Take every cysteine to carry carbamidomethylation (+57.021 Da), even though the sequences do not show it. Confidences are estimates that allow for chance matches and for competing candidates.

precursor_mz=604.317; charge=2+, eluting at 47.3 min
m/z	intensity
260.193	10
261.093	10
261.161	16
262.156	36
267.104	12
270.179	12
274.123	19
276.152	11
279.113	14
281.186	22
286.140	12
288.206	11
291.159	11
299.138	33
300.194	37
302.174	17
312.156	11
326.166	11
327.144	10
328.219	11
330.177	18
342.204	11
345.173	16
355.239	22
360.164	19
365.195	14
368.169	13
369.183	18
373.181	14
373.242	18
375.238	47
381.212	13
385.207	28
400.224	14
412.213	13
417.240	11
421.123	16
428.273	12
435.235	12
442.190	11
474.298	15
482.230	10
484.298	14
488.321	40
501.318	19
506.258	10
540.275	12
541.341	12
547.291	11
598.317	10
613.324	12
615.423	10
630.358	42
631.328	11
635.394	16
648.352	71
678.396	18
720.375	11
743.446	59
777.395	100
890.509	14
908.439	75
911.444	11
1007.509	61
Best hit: SIVMECLLSR (confidence 99%)
Modifications: only the fixed ones | Chemical formula: C50H90N14O16S2 | Intensity explained: 39% | Bond coverage: 7 of 9 | Source protein: Metal-dependent protein hydrolase (LOC123400954, A0A8I6Z2Q4) | Species: Hordeum vulgare | Order not fixed by the main ion series: S1-I2, S9-R10
Interpreted peaks: 262.156 [y2] | 300.194 [b3] | 360.164 [int. VME] | 375.238 [y3] | 421.123 [int. MEC] | 488.321 [y4] | 631.328 [y5-NH3] | 648.352 [y5] | 777.395 [y6] | 908.439 [y7] | 1007.509 [y8]

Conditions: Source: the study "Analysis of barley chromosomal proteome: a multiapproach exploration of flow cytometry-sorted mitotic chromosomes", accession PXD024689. The sample analysed here came from Hordeum vulgare. Experimental condition: strain: Morex. Digestion enzyme: trypsin. Source instrument: maXis.